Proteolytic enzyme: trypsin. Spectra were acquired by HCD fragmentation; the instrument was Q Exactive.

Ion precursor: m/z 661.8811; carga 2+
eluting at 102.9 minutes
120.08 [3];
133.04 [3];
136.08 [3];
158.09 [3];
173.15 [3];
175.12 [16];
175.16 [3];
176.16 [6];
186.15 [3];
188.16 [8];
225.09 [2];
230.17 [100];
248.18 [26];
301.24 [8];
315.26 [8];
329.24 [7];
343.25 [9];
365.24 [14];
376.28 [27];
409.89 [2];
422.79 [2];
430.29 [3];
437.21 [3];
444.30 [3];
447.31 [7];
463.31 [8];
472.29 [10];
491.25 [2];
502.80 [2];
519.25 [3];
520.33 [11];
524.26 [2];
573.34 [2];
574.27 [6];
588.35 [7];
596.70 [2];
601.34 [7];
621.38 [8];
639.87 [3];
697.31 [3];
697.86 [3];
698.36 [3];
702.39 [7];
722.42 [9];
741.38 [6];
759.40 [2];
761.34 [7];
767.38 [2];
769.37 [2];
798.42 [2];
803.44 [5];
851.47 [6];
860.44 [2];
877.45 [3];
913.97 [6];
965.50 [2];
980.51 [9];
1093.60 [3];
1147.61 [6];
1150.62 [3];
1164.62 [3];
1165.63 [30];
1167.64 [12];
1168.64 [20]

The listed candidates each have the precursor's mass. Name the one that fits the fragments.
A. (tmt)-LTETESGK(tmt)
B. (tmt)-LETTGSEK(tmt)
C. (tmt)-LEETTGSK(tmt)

C, sequence (tmt)-LEETTGSK(tmt). For the b and y ions, the match counts are 7 for A, 6 for B and 12 for C.

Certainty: 0.99
Fragment ions: whole tag at 230.17, a1 at 315.26, b1 at 343.25, y1 at 376.28, a2 at 444.30, y2 at 463.31, b2 at 472.29, y3 at 520.33, a3 at 573.34, b3 at 601.34, y4 at 621.38, b4 at 702.39, y5 at 722.42, b5 at 803.44, y6 at 851.47, y7 at 980.51